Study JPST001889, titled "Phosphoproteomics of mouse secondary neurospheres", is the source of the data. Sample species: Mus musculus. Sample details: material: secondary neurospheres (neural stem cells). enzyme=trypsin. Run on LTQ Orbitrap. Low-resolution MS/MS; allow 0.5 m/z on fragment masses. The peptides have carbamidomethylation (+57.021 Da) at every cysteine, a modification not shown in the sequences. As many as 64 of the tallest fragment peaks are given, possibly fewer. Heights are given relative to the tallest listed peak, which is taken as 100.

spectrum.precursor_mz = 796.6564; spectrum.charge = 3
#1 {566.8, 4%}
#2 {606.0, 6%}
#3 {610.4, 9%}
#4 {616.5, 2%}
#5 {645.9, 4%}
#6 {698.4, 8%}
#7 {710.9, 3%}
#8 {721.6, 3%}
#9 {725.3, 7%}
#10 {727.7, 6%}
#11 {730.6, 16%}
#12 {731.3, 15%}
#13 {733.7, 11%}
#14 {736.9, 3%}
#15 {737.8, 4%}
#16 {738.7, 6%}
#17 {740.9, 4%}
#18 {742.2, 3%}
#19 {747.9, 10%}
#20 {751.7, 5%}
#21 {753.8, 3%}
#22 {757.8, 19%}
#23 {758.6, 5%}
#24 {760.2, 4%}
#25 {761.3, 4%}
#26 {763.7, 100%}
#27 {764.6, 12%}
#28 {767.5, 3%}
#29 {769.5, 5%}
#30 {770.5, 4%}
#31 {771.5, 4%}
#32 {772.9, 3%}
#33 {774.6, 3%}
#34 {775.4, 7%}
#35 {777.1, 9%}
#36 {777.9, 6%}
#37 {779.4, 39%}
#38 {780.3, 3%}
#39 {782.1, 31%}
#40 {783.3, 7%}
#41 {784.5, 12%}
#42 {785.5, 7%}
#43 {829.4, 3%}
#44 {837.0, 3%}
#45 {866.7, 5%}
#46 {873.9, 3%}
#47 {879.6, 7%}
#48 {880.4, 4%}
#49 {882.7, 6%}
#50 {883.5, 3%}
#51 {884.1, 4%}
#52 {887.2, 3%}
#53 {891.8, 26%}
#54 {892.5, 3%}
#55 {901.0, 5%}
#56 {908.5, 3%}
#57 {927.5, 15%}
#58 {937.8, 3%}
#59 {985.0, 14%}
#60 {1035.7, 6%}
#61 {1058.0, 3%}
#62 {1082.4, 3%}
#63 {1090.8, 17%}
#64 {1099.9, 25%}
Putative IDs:
* [Acetyl]-M[Oxidation]ETDAPQPGLASPDS[Phospho]PHDPCK (0.70)
* [Acetyl]-M[Oxidation]ETDAPQPGLAS[Phospho]PDSPHDPCK (0.25)
Positional isomers that this scan does not fully resolve.
Protein: RNA-binding protein Musashi homolog 1 (Msi1, Q61474)
Residues: 1-21
Protein's organism: Mus musculus
Neutral mass: 2386.947 Da
Peak assignments for the leading candidate:
  610.4 y10++
  731.3 y13++
  779.4 y14++
  891.8 y16++
  927.5 y17++
  985.0 y18++
  1099.9 y20++
  733.7 y20+++
  763.7 precursor-H3PO4+++